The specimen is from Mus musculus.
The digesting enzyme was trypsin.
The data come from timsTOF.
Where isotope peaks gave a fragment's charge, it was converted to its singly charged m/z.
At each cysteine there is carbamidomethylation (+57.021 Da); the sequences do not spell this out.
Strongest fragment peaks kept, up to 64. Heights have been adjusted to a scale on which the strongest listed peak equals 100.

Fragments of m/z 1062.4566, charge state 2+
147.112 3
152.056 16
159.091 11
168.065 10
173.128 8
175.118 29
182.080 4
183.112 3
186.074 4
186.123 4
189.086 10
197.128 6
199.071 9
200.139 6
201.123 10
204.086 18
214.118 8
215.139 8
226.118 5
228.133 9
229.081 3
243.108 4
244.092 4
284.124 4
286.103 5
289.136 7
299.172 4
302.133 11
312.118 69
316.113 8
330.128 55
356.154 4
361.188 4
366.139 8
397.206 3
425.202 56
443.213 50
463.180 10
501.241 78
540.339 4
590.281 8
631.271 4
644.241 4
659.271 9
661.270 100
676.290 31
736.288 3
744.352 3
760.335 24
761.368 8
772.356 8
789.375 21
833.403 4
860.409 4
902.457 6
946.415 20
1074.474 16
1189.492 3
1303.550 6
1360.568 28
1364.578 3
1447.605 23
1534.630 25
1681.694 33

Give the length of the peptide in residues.
Its length is 18 residues.

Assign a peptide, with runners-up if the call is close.
[+42.0106]-ADTIFSSGNDQWVCPNDR (very strong, 99%)

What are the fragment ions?
159.09	immonium W
175.12	y1
197.13	int. TI-H2O
215.14	int. TI
229.08	b2
244.09	int. DQ
302.13	a3
312.12	b3-H2O
330.13	b3
425.20	b4-H2O
443.21	b4
501.24	y4
590.28	b5
644.24	y5-NH3
661.27	y5
760.34	y6
946.42	y7
1074.47	y8
1189.49	y9
1303.55	y10
1360.57	y11
1364.58	b12
1447.61	y12
1534.63	y13
1681.69	y14

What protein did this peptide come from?
Rab effector Noc2 (Rph3al, Q768S4), residues 2 to 19.